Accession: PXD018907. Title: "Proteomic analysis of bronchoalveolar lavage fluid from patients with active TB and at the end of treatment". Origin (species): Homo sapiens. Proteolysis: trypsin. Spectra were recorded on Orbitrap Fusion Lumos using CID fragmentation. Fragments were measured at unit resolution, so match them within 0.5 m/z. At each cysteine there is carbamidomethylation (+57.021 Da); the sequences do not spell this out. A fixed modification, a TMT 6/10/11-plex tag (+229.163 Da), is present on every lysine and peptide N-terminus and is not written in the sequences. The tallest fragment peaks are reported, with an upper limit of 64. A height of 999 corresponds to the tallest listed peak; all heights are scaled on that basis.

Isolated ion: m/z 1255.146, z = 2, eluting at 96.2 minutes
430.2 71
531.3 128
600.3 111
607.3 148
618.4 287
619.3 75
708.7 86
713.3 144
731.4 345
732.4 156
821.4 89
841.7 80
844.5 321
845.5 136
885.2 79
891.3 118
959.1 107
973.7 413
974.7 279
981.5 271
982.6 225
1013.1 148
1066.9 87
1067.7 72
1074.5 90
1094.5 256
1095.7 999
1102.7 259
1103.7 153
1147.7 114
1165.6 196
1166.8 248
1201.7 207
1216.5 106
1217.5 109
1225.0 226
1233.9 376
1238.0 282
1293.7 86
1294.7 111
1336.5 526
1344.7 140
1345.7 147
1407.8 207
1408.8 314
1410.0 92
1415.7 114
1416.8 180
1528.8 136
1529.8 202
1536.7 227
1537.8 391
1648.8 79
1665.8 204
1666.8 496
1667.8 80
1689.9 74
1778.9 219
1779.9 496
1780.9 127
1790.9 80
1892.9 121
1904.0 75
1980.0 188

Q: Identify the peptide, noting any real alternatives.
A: EATSILEENQALCTITSFPR (99%)

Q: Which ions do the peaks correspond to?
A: {"430.2": "b2+", "531.3": "b3+", "600.3": "b4-H2O+", "607.3": "y5+", "618.4": "b4+", "619.3": "b4+ isotope", "713.3": "b5-H2O+", "731.4": "b5+", "732.4": "b5+ isotope", "821.4": "y7+", "844.5": "b6+", "845.5": "b6+ isotope", "973.7": "b7+", "974.7": "b7+ isotope", "981.5": "y8+", "1074.5": "a8+", "1094.5": "y9+", "1102.7": "b8+", "1103.7": "b8+ isotope", "1165.6": "y10+", "1216.5": "b9+", "1293.7": "y11+", "1344.7": "b10+", "1345.7": "b10+ isotope", "1407.8": "y12+", "1415.7": "b11+", "1528.8": "b12+", "1536.7": "y13+", "1648.8": "y14-NH3+", "1665.8": "y14+", "1778.9": "y15+"}

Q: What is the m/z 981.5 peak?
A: Peak at m/z 981.5, assigned y8+: the last 8 residues (CTITSFPR), charge 1+.